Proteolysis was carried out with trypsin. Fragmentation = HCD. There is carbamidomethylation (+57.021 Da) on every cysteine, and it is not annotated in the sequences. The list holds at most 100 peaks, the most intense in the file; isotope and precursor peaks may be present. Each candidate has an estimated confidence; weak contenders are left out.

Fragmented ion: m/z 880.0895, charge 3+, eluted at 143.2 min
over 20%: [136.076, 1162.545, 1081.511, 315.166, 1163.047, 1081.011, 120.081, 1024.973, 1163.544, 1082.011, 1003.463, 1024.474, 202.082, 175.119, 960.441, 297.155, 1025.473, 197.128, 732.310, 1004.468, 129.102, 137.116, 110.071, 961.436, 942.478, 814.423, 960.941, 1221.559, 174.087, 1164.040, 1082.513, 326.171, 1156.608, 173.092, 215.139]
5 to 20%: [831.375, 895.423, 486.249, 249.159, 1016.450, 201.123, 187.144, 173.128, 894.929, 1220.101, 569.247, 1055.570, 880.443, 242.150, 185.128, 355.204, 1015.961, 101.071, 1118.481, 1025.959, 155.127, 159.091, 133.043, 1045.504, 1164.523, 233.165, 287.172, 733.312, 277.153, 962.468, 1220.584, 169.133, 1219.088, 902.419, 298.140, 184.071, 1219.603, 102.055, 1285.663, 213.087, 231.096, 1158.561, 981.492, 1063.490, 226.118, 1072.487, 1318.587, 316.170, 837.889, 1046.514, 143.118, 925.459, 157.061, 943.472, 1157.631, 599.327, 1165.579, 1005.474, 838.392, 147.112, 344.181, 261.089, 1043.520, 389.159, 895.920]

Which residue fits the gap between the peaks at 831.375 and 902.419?
Gap: 71.044 | Match: alanine (A) | Residue mass: 71.037

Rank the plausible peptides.
- NSLYLQMNSLRAEDTAVYYCAR (confident)

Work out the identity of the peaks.
101.071 = Imm-Q, 102.055 = Imm-E, 133.043 = Imm-C(cam), 136.076 = Imm-Y, 173.092 = TA internal, 173.128 = SL-CO internal, 174.087 = a2+, 175.119 = y1+, 184.071 = b2-H2O+, 201.123 = SL internal, 202.082 = b2+, 242.150 = LQ internal, 249.159 = LY-CO internal, 277.153 = LY internal, 287.172 = a3+, 297.155 = b3-H2O+, 298.140 = b3-NH3+, 315.166 = b3+, 316.170 = b3+ isotope, 389.159 = y3-NH3+, 569.247 = y4+, 732.310 = y5+, 733.312 = y5+ isotope, 831.375 = y6+, 837.889 = y14++, 838.392 = y14++ isotope, 894.929 = y15++, 895.423 = y15++ isotope, 895.920 = y15++ 2nd isotope, 902.419 = y7+, 960.441 = y16++, 960.941 = y16++ isotope, 961.436 = y16++ 2nd isotope, 1003.463 = y8+, 1004.468 = y8+ isotope, 1005.474 = y8+ 2nd isotope, 1015.961 = y17-NH3++, 1024.474 = y17++, 1024.973 = y17++ isotope, 1025.473 = y17++ 2nd isotope, 1072.487 = y18-NH3++, 1081.011 = y18++, 1081.511 = y18++ isotope, 1082.011 = y18++ 2nd isotope, 1082.513 = y18++ 3rd isotope, 1118.481 = y9+, 1162.545 = y19++, 1163.047 = y19++ isotope, 1163.544 = y19++ 2nd isotope, 1164.040 = y19++ 3rd isotope, 1219.088 = y20++, 1318.587 = y11+

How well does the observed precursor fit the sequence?
The m/z calculates to 880.0845, so the error is +5.7 ppm.

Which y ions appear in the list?
y1, y4, y5, y6, y7, y8, y9, y11, y14, y15, y16, y17, y18, y19 and y20.

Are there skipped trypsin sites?
Yes: after R11 (1 in all).